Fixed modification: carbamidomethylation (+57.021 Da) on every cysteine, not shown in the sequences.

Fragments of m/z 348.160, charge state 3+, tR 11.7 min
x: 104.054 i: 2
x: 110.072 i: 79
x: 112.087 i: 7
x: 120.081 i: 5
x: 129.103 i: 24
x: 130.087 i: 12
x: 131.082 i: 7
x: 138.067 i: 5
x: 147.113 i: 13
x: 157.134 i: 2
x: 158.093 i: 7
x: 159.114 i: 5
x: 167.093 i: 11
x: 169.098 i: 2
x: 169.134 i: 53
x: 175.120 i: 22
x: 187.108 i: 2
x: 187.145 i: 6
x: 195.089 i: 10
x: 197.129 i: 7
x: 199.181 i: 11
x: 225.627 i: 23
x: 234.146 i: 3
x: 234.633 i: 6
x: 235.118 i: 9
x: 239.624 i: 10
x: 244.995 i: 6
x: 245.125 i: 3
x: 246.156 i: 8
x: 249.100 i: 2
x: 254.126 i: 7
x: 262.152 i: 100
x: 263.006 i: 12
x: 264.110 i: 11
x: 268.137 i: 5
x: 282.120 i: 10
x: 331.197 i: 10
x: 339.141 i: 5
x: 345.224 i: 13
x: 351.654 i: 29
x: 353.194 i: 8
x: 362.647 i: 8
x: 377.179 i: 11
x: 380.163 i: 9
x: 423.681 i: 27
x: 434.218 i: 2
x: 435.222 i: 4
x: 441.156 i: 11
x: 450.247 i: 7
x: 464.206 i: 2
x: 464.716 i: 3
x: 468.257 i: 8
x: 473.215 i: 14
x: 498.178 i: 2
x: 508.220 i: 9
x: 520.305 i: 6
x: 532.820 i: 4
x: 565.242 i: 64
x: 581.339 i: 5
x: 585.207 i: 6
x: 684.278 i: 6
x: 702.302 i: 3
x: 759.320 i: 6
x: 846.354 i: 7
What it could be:
1. PVSGHGMDSR 90%
Molecular formula: C41H67N15O15S
Calculated mass: 1041.4662 Da
Backbone bonds with an ion: 9 of 9
Protein match: Dual specificity mitogen-activated protein kinase kinase 2 (MAP2K2, P36507)
Species: Homo sapiens
Marked peaks:
ion	m/z
imm. M	104.05
imm. H	110.07
imm. R-NH3	112.09
y1-NH3	158.09
internal-VS-CO	159.11
internal-GH-CO	167.09
internal-VS-H2O	169.10
a2	169.13
y1	175.12
internal-VS	187.11
internal-GH	195.09
b2	197.13
b5²⁺	239.62
y2-NH3	245.13
y2	262.15
internal-SGH-H2O	264.11
b6²⁺	268.14
internal-SGH	282.12
internal-SGHG	339.14
y6²⁺	351.65
y3	377.18
y7²⁺	380.16
y8²⁺	423.68
internal-HGMD	441.16
y9-H2O²⁺	464.21
y9²⁺	473.22
y4	508.22
y5	565.24
y6	702.30
y7	759.32
y8	846.35

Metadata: This one is from Homo sapiens. Sample conditions: strain: HMEC; material: cell line. The proteins underwent trypsin digestion. The peptide ions were fragmented by HCD.